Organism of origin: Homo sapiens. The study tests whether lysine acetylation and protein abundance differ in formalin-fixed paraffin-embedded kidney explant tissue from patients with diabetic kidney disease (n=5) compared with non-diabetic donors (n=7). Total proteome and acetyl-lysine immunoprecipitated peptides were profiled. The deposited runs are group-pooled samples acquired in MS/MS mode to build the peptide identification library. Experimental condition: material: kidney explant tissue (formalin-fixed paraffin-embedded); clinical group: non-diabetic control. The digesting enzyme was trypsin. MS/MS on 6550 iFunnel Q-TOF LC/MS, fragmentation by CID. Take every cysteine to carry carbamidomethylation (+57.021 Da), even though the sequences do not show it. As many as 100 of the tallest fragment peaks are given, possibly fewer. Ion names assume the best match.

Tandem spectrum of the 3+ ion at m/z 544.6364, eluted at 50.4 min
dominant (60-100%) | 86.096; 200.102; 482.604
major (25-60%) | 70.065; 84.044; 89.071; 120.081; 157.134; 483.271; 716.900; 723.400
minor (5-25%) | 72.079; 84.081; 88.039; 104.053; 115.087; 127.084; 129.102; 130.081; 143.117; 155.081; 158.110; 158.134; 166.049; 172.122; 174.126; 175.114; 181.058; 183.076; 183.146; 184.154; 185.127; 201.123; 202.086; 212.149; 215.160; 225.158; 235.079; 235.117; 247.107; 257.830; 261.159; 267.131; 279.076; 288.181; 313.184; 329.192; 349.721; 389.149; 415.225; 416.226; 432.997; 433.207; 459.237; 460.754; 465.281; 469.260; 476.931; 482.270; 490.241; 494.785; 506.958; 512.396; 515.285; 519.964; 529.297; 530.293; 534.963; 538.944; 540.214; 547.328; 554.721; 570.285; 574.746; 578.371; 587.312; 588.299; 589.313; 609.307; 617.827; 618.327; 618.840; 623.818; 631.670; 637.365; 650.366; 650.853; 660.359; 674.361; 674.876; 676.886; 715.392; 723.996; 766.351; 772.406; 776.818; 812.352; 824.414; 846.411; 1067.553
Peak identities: y3 +GPR (329.19), y4 +S (416.23), y6 +ML (660.36), y8 +AD (846.41), y9(2+) +A (459.24), y10(2+) +K[Methyl] (530.29), y13(2+) +IFL (716.90), b2 +AQ (200.10), b3 +I (313.18), y14-NH3(2+) (772.41), b2-NH3 (183.08), b6-NH3(2+) (349.72), internal-AADM (389.15), immonium P (70.07), immonium Q-NH3 (84.04), immonium L/I (86.10), immonium D (88.04), immonium M (104.05), immonium F (120.08)
Best hit: AQIFLK[Methyl]AADMLSGPR
Assignment confidence: 0.75